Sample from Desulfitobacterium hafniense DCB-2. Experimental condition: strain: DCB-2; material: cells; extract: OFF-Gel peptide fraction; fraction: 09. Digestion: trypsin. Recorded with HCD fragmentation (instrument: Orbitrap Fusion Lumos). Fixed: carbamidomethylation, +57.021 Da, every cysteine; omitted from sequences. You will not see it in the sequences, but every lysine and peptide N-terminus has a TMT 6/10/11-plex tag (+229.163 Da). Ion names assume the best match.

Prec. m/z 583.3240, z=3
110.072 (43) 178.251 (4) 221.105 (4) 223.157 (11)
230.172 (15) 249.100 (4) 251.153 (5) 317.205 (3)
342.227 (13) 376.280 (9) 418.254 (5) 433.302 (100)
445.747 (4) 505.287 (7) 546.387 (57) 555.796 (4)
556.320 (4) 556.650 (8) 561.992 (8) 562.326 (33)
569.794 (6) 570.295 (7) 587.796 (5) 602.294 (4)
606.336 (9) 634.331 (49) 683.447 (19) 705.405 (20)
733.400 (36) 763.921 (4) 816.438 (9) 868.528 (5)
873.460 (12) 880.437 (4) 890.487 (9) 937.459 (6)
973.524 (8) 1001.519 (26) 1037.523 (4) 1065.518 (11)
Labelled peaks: 376.28 is y1 | 433.30 is y2 | 546.39 is y3 | 683.45 is y4 | 342.23 is y4²⁺ | 868.53 is y6 | 317.21 is b1 | 418.25 is b2 | 505.29 is b3 | 634.33 is b4 | 733.40 is b5 | 880.44 is b6 | 937.46 is b7 | 1065.52 is b8 | 816.44 is b6-CH4SO | 873.46 is b7-CH4SO | 1001.52 is b8-CH4SO | 606.34 is a4 | 705.41 is a5 | 1037.52 is a8 | 561.99 is prec-CH4SO³⁺ | 223.16 is int HI-CO | 251.15 is int HI | 110.07 is H immonium | 230.17 is tag ion
Proposed peptides:
1) STSEVM[Oxidation]GQHIGK (firm, 99%)
Monoisotopic mass: 1746.9340 Da
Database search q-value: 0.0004
Species: Desulfitobacterium hafniense
Neutral mass: 1746.950 Da
Residues whose order the peaks leave open: none